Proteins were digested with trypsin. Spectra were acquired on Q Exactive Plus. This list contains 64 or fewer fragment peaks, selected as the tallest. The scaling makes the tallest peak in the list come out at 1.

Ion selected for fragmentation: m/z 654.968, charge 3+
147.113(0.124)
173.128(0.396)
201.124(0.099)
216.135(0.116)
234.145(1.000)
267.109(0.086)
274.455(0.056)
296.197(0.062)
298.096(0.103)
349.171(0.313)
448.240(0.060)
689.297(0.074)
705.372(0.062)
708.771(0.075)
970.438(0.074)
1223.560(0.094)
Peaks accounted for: y1 = 147.113, a2 = 173.128, b2 = 201.124, y2-18 = 216.135, y2 = 234.145, internal HE = 267.109, b3-18 = 296.197, internal C(+57.02)H = 298.096, y3 = 349.171, y4 = 448.240, y6 = 705.372, b8 = 970.438, y11 = 1223.560
Proposed peptide: ISIC(+57.02)HETEAGC(+57.02)KEVN(+0.98)SK 99%
Explained intensity: 93%
Bond coverage: 8 of 16
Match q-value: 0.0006
Order not shown by the fragments: I1-S2, I3-E6, T7-E8, A9-C11, K12-E13